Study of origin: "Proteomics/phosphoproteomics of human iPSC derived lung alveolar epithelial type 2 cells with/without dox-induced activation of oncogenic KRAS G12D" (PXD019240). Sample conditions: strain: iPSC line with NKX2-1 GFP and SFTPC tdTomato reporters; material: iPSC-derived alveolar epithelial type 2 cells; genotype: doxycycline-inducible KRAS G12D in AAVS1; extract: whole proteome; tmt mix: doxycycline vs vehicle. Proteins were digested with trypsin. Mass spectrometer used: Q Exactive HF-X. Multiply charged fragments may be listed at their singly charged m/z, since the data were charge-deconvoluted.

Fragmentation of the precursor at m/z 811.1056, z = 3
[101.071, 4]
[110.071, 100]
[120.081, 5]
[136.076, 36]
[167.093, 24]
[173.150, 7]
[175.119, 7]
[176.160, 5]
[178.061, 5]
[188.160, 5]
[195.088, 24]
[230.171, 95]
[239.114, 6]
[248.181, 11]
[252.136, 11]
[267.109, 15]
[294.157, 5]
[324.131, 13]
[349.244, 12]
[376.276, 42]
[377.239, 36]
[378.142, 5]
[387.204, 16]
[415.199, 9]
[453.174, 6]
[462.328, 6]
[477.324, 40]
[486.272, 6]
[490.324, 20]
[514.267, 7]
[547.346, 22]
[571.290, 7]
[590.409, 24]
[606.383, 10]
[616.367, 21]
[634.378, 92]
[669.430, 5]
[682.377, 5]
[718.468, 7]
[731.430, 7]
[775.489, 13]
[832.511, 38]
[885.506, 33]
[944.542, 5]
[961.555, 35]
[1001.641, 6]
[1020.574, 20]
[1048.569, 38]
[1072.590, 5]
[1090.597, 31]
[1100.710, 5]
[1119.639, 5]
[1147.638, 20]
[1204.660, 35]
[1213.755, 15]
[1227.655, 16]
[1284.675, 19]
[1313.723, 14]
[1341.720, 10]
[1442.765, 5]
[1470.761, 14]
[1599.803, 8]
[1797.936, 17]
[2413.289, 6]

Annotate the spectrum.
101.071 -> Imm-Q | 110.071 -> Imm-H | 120.081 -> Imm-F | 136.076 -> Imm-Y | 167.093 -> int. GH-CO | 195.088 -> int. GH | 230.171 -> intact tag | 239.114 -> int. HE-CO | 252.136 -> int. PPG | 267.109 -> int. HE | 294.157 -> int. VGH | 324.131 -> int. GHE | 349.244 -> a1 | 376.276 -> y1 | 377.239 -> b1 | 415.199 -> int. PPGY | 453.174 -> int. GHEE | 462.328 -> a2 | 477.324 -> y2 | 490.324 -> b2 | 514.267 -> int. PPGYV | 547.346 -> b3 | 571.290 -> int. PPGYVG | 590.409 -> y3 | 606.383 -> a4 | 616.367 -> b4-H2O | 634.378 -> b4 | 718.468 -> y4 | 731.430 -> b5 | 775.489 -> y5 | 832.511 -> y6 | 885.506 -> b7 | 961.555 -> y7 | 1020.574 -> a8 | 1048.569 -> b8 | 1072.590 -> y8-H2O | 1090.597 -> y8 | 1119.639 -> a9 | 1147.638 -> b9 | 1204.660 -> b10 | 1227.655 -> y9 | 1284.675 -> y10 | 1313.723 -> a11 | 1341.720 -> b11 | 1442.765 -> a12 | 1470.761 -> b12 | 1599.803 -> b13 | 1797.936 -> y15

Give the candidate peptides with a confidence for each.
[+229.1629]-FIGSPPGYVGHEEGGQLTK[+229.1629] [near certain, 99%]

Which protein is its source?
Mitochondrial disaggregase (CLPB, Q9H078), residues 423 to 441.

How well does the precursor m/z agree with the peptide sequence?
Calculated m/z: 811.1056; error: 0.0 ppm.

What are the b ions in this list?
b1, b2, b3, b4, b5, b7, b8, b9, b10, b11, b12 and b13.